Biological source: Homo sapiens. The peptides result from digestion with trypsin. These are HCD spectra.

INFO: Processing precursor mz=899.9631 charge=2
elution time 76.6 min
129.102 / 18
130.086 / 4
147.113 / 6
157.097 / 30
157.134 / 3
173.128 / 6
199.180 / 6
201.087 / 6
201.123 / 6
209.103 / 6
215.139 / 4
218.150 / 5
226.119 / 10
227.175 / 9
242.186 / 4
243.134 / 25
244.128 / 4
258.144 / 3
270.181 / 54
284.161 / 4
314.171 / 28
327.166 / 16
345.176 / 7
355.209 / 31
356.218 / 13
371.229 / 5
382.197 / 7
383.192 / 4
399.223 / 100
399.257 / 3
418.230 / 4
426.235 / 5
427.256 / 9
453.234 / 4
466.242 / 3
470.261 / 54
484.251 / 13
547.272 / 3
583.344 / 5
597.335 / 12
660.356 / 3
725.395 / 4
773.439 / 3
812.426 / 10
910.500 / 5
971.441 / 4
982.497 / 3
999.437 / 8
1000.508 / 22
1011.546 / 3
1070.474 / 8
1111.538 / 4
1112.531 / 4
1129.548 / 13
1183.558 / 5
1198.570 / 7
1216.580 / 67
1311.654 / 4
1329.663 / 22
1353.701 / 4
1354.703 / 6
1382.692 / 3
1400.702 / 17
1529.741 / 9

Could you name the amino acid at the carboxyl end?
K (lysine).

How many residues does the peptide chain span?
16 amino acid residues.

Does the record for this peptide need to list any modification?
Yes, the peptide carries carbamylation on the N-terminus.

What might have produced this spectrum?
  (carb)-LLEAISETSSQLEHAK (near certain, 99%)

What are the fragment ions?
a1 (129.102), y1-NH3 (130.086), y1 (147.113), b1 (157.097), EA internal (201.087), y2-NH3 (201.123), HA internal (209.103), LE-CO internal (215.139), y2 (218.150), a2 (242.186), LE internal (243.134), b2 (270.181), LEA internal (314.171), y3 (355.209), a3 (371.229), b3 (399.223), LEAI internal (427.256), y4-H2O (466.242), b4 (470.261), y4 (484.251), b5 (583.344), y5 (597.335), y6 (725.395), y7 (812.426), y9-H2O (982.497), y9 (1000.508), y10-H2O (1111.538), y10-NH3 (1112.531), y10 (1129.548), y11-H2O (1198.570), y11 (1216.580), y12-H2O (1311.654), y12 (1329.663), y13-H2O (1382.692), y13 (1400.702), y14 (1529.741)

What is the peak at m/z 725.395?
m/z 725.395 = y6; the last 6 residues (QLEHAK), charge 1+.

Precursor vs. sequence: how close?
The error is +0.4 ppm relative to the theoretical m/z of 899.9627.

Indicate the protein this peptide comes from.
A-kinase anchor protein 9 (AKAP9, Q99996), residues 1857 to 1872.